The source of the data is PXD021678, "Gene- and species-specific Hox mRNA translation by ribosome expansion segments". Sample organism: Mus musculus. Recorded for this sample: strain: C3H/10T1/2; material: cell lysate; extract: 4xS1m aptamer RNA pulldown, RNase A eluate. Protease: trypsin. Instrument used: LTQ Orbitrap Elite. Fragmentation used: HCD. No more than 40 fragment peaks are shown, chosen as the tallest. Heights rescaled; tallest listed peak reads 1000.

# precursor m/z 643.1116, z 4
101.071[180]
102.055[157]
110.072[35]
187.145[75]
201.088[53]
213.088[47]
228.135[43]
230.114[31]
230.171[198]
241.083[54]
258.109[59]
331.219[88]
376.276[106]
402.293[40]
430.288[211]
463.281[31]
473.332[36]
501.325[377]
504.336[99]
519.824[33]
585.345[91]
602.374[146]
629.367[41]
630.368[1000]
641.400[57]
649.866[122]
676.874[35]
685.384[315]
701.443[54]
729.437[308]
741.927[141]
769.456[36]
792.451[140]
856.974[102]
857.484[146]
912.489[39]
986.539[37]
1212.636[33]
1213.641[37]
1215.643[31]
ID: [TMT6plex]-TVAEVQETLAEMIRQHQK[TMT6plex]
Match confidence: high
PTMs: a TMT 6/10/11-plex tag on the N-terminus and a TMT 6/10/11-plex tag on K18 | Molecular formula: C105[13C]8H191N29[15N]2O34S | Monoisotopic mass: 2568.4100 Da | Mass error: +2.9 ppm | Explained intensity: 90% | Bonds covered: 17 of 17 | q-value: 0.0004 | Source protein: Gem-associated protein 5 (Gemin5, Q8BX17) | Measured neutral mass: 2568.417 Da | Order not fixed by the main ion series: none
Labelled peaks:
376.276 y1
504.336 y2
641.400 y3
769.456 y4
463.281 y5 2+
519.824 y6 2+
585.345 y7 2+
649.866 y8 2+
685.384 y9 2+
741.927 y10 2+
792.451 y11 2+
856.974 y12 2+
331.219 b1
430.288 b2
501.325 b3
630.368 b4
729.437 b5
986.539 b7
676.874 y9-NH3 2+
912.489 y13-NH3 2+
402.293 a2
473.332 a3
602.374 a4
701.443 a5
201.088 internal AE
228.135 internal VQ
230.114 internal QE-CO
258.109 internal QE
101.071 imm(Q)
102.055 imm(E)
110.072 imm(H)
230.171 tag ion